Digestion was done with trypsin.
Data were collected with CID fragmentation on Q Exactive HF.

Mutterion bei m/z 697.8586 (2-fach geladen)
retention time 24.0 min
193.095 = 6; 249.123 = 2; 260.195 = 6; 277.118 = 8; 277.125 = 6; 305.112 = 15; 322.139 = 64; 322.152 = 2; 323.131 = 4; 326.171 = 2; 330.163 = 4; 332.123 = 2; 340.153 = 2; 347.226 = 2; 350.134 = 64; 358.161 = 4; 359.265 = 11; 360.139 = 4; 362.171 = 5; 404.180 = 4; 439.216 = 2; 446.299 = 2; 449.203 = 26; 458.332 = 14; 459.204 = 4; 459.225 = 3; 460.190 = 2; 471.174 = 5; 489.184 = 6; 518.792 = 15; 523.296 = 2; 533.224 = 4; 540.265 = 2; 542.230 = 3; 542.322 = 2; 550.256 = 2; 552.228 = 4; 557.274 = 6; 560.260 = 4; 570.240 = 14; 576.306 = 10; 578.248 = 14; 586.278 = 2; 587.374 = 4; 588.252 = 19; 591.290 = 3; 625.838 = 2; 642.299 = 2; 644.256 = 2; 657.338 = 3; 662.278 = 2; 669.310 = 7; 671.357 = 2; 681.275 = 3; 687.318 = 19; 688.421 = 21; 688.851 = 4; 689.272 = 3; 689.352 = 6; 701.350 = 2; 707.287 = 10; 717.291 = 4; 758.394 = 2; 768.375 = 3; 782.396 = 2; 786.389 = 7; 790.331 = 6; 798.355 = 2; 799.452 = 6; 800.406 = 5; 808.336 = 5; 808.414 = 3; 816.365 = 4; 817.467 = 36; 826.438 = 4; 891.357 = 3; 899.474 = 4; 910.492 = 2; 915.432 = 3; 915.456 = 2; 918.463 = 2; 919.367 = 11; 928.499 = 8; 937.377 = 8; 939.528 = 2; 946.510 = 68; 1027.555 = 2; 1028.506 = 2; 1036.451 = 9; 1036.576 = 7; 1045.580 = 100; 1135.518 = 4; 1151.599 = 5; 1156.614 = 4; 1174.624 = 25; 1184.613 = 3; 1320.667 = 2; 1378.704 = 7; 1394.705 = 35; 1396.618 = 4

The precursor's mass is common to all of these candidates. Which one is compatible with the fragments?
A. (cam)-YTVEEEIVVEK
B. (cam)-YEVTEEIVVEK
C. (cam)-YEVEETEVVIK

Answer: C ((cam)-YEVEETEVVIK). Totals of matched b and y ions: 5 for A, 9 for B and 18 for C.

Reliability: 85%
Ion assignments: 260.195 y2, 359.265 y3, 458.332 y4, 587.374 y5, 688.421 y6, 817.467 y7, 946.510 y8, 1045.580 y9, 523.296 y9++, 1174.624 y10, 350.134 b2, 449.203 b3, 578.248 b4, 707.287 b5, 808.336 b6, 937.377 b7, 1036.451 b8, 1135.518 b9, 799.452 y7-H2O, 928.499 y8-H2O, 1027.555 y9-H2O, 1156.614 y10-H2O, 332.123 b2-H2O, 689.272 b5-H2O, 790.331 b6-H2O, 919.367 b7-H2O, 193.095 a1, 322.139 a2, 688.851 prec-H2O++, 689.352 prec-NH3++, 1394.705 prec, 330.163 internal TEV, 340.153 internal EVE-H2O, 358.161 internal EVE, 360.139 internal EET, 489.184 internal EETE